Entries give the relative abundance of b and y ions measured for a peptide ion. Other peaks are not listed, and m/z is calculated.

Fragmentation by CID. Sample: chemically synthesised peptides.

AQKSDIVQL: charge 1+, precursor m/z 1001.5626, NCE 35
328.198 2 b3
415.230 11 b4
472.313 1 y4
530.257 12 b5
643.341 51 b6
674.372 2 y6
742.409 100 b7
802.467 28 y7
870.468 70 b8
930.525 2 y8

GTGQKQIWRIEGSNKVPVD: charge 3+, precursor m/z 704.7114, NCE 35
330.166 21 y3
429.234 2 y4
528.291 1 b9^2
584.833 1 b10^2
607.330 2 y11^2
649.354 5 b11^2
756.912 1 y13^2
778.402 2 b14^2
815.426 2 y8
820.941 5 y14^2
842.450 24 b15^2
884.989 5 y15^2
891.984 100 b16^2
990.045 1 b18^2

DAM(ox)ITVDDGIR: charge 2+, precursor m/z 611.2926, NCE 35
175.119 2 y1
288.203 3 y2
334.107 41 b3
345.224 6 y3
447.191 27 b4
460.251 9 y4
518.261 60 y9^2
548.238 24 b5
553.779 7 y10^2
575.278 51 y5
647.307 8 b6
674.347 42 y6
762.334 5 b7
775.394 100 y7
877.361 4 b8
888.479 46 y8
934.382 2 b9
1035.514 2 y9
1047.466 8 b10

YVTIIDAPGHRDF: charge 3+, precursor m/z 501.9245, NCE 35
263.139 7 b2
364.187 3 b3
400.196 13 y7^2
457.709 2 y8^2
514.251 5 y9^2
570.793 6 y10^2
612.330 2 b11^2
621.317 100 y11^2
631.295 5 y5
669.844 3 b12^2
670.852 3 y12^2
705.382 1 b6

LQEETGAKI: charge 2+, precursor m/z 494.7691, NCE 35
242.150 34 b2
260.197 12 y2
331.234 2 y3
371.193 8 b3
388.255 7 y4
429.222 13 b8^2
438.227 11 y8^2
489.303 4 y5
500.235 2 b4
601.283 4 b5
618.346 14 y6
658.304 1 b6
729.341 23 b7
747.388 100 y7
857.436 8 b8
875.447 5 y8

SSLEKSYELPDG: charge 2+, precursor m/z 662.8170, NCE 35
288.119 46 y3
398.198 2 b7^2
401.203 17 y4
417.198 3 b4
519.261 2 b9^2
530.246 3 y5
545.293 9 b5
567.787 8 b10^2
575.785 5 y10^2
619.301 2 y11^2
625.301 9 b11^2
632.325 5 b6
693.309 2 y6
780.341 3 y7
795.388 5 b7
908.436 4 y8
924.431 22 b8
1037.479 100 y9
1150.563 1 y10

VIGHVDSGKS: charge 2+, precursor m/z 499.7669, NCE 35
213.160 14 b2
234.145 4 y2
247.116 1 y5^2
253.658 1 b5^2
270.181 6 b3
291.166 3 y3
296.650 2 y6^2
311.171 2 b6^2
365.180 12 y7^2
378.198 53 y4
383.198 7 b8^2
393.691 93 y8^2
407.240 19 b4
447.246 72 b9^2
450.233 28 y9^2
493.225 24 y5
506.309 7 b5
592.294 23 y6
621.336 68 b6
708.367 12 b7
729.353 12 y7
765.389 41 b8
786.374 100 y8
893.484 8 b9
899.458 4 y9

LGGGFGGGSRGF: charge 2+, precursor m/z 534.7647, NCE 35
171.113 2 b2
223.108 2 y2
228.134 2 b3
285.156 3 b4
319.156 10 y7^2
379.209 3 y3
392.690 5 y8^2
421.201 1 y9^2
423.714 5 b10^2
432.224 23 b5
449.712 11 y10^2
452.225 5 b11^2
466.241 5 y4
478.223 13 y11^2
489.246 5 b6
523.262 10 y5
580.284 29 y6
637.305 100 y7
784.374 16 y8
841.395 7 y9
846.422 4 b10
898.417 11 y10
903.443 1 b11
955.438 10 y11

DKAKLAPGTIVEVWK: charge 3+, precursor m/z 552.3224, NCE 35
244.129 6 b2
314.195 6 b6^2
315.166 6 b3
330.689 6 y5^2
333.192 11 y2
362.721 6 b7^2
387.231 9 y6^2
391.232 4 b8^2
432.261 32 y3
437.755 4 y7^2
441.756 25 b9^2
443.261 7 b4
466.266 4 y8^2
498.298 33 b10^2
514.792 100 y9^2
556.345 2 b5
561.303 25 y4
612.353 11 b12^2
627.382 47 b6
660.372 98 y5
661.888 48 b13^2
670.900 15 y12^2
706.419 75 y13^2
724.435 1 b7
754.927 9 b14^2
770.466 2 y14^2
773.456 29 y6
781.457 8 b8
874.503 7 y7
882.504 15 b9
931.525 9 y8
995.588 5 b10
1028.578 8 y9
1099.615 1 y10

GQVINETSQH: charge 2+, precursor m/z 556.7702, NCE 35
186.087 33 b2
284.135 2 y2
285.156 52 b3
371.167 39 y3
398.240 25 b4
464.230 14 y8^2
472.215 34 y4
512.283 14 b5
528.259 4 y9^2
601.258 21 y5
641.325 13 b6
715.301 100 y6
742.373 19 b7
828.385 99 y7
829.405 42 b8
927.453 62 y8
957.464 3 b9

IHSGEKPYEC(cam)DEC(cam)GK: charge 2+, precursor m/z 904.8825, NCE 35
338.182 4 b3
364.165 8 y3
493.208 12 y4
524.246 16 b5
608.234 6 y5
643.263 2 y10^2
652.341 21 b6
658.782 2 b11^2
723.304 3 b12^2
749.394 3 b7
768.265 17 y6
779.811 53 y13^2
803.319 6 b13^2
831.830 12 b14^2
848.341 24 y14^2
897.308 4 y7
912.457 3 b8
1041.500 12 b9
1060.371 5 y8
1157.424 100 y9
1201.531 4 b10
1285.519 24 y10
1316.558 25 b11
1414.561 4 y11
1445.600 12 b12
1471.583 14 y12
1558.615 28 y13
1605.631 2 b13

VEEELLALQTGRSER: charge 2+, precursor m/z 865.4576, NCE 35
304.162 2 y2
358.161 4 b3
391.194 8 y3
473.757 2 y8^2
487.203 7 b4
509.275 6 y9^2
547.295 1 y4
565.817 7 y10^2
600.288 7 b5
604.316 4 y5
622.359 21 y11^2
670.364 3 b12^2
686.881 25 y12^2
705.364 4 y6
713.372 5 b6
751.402 100 y13^2
778.402 1 b14^2
784.409 10 b7
815.923 31 y14^2
833.422 11 y7
897.493 3 b8
946.506 6 y8
1017.544 8 y9
1130.628 4 y10
1183.620 1 b11
1339.722 6 b12
1426.754 2 b13
1555.796 22 b14

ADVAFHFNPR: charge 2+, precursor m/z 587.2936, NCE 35
175.119 2 y1
272.172 11 y2
286.140 13 b3
335.675 13 y5^2
357.177 9 b4
386.215 17 y3
409.209 18 y6^2
444.727 28 y7^2
494.262 100 y8^2
504.245 8 b5
533.283 37 y4
551.775 9 y9^2
641.304 14 b6
670.342 59 y5
788.373 13 b7
817.410 36 y6
888.448 15 y7
902.416 11 b8
987.516 1 y8
999.468 1 b9